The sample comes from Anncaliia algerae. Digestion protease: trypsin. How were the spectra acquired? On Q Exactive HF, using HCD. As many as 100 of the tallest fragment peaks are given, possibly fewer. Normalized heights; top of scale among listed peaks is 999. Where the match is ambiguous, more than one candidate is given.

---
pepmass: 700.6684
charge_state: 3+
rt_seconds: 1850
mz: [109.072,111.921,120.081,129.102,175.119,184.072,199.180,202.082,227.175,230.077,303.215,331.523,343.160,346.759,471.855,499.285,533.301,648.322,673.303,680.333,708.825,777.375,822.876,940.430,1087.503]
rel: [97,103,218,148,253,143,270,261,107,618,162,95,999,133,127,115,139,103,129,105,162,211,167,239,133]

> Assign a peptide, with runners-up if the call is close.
{"NDLIIDAGNSFYEDTEKR": 0.99}

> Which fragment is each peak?
imm. F 120.081, y1 175.119, internal LI-CO 199.180, a2 202.082, internal LI 227.175, b2 230.077, y2 303.215, b3 343.160, y4 533.301, y5 648.322, y11++ 673.303, y12++ 708.825, y6 777.375, y14++ 822.876, y7 940.430, y8 1087.503

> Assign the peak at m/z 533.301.
Ion y4 is the peak at m/z 533.301: the last 4 residues (TEKR), charge 1+.